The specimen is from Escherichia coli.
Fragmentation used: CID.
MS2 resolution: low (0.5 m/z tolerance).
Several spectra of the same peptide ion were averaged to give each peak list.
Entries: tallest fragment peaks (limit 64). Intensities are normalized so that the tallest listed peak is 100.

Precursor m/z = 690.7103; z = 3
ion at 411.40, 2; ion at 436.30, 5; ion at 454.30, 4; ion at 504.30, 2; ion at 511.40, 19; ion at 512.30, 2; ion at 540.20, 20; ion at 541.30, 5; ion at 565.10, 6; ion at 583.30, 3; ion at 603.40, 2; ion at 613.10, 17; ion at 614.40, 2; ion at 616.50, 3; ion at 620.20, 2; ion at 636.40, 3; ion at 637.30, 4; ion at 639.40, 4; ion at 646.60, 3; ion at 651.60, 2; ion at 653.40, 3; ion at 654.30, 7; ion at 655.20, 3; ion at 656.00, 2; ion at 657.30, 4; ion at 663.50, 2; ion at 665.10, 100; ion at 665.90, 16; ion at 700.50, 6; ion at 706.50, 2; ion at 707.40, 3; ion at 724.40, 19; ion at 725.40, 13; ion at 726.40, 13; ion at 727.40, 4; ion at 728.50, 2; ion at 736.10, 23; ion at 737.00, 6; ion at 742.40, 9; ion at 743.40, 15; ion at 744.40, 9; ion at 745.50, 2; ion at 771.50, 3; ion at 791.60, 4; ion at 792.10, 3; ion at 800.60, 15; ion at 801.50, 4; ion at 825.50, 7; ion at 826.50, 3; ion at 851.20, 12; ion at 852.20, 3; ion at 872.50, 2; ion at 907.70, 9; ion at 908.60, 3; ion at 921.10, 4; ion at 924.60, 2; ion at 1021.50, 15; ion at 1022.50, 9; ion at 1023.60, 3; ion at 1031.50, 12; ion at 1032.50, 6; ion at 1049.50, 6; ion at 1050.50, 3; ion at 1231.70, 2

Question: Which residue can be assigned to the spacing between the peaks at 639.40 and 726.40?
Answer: Gap: 87.00 | Match: serine (S) | Residue mass: 87.03

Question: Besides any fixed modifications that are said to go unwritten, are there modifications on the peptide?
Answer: No reportable modification.

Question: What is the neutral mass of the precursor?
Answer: 2069.109 Da, found by subtracting 1.00728 from the m/z and multiplying the difference by 3.

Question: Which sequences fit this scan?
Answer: QQLTEAAPPLPVVSVPHMR
ID confidence: confident, 99%

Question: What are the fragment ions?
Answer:
540.20: y4
639.40: y5
726.40: y6
825.50: y7
924.60: y8
1021.50: y9
511.40: y9^2
1231.70: y11
616.50: y11^2
665.10: y12^2
700.50: y13^2
736.10: y14^2
800.60: y15^2
851.20: y16^2
907.70: y17^2
742.40: b7
1049.50: b10
583.30: b5-NH3
653.40: b6-H2O
654.30: b6-NH3
724.40: b7-H2O
1031.50: b10-H2O
541.30: y4 M+1
655.20: b6-NH3 M+1
727.40: y6 M+1
826.50: y7 M+1
1022.50: y9 M+1
1050.50: b10 M+1

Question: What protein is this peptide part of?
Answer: Anthranilate synthase component 1 (trpE, P00895), residues 217 to 235.

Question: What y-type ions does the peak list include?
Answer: y4, y5, y6, y7, y8, y9, y11, y12, y13, y14, y15, y16 and y17.